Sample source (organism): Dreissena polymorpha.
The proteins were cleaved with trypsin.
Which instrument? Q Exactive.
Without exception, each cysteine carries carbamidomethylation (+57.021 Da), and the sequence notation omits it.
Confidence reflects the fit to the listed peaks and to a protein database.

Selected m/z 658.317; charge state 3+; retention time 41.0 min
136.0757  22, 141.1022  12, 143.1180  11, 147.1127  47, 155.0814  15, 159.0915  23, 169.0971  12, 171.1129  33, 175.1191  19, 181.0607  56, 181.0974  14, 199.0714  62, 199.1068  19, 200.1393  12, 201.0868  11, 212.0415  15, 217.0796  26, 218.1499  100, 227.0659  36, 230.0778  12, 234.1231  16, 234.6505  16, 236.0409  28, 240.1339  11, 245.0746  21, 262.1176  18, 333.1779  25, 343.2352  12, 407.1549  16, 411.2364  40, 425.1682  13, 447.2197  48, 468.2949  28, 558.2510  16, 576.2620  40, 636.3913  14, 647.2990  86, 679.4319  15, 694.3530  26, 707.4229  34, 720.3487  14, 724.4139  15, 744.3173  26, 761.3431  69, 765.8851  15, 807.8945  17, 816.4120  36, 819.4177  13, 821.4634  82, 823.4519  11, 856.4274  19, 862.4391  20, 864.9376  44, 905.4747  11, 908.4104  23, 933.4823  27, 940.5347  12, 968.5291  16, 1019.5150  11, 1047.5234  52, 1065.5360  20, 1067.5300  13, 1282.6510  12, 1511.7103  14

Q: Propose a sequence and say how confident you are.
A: {"EDPTLRPAANFNAENDAK": "99%"}

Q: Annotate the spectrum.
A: 141.10 PA-CO internal; 147.11 y1; 169.10 PA internal; 171.11 PT-CO internal; 181.10 PT-H2O internal; 199.11 PT internal; 200.14 y2-H2O; 201.09 AE internal; 217.08 a2; 218.15 y2; 227.07 b2-H2O; 230.08 ND internal; 234.12 NF-CO internal; 240.13 PAA internal; 245.07 b2; 262.12 NF internal; 333.18 y3; 425.17 b4-H2O; 447.22 y4; 468.29 PTLR internal; 558.25 y5-H2O; 576.26 y5; 647.30 y6; 694.35 b6-H2O; 744.32 y7-NH3; 761.34 y7; 765.89 y14^2; 807.89 y15-NH3^2; 816.41 y15^2; 856.43 y16-NH3^2; 862.44 b8-H2O; 864.94 y16^2; 908.41 y8; 933.48 b9-H2O; 1047.52 b10-H2O; 1065.54 b10

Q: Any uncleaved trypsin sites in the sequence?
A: Zero.

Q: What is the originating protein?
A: Annexin (DPMN_025094, A0A9D4LQG7), residues 248 to 265.

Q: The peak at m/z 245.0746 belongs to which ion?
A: m/z 245.0746: b2, the first 2 residues (ED), charge 1+.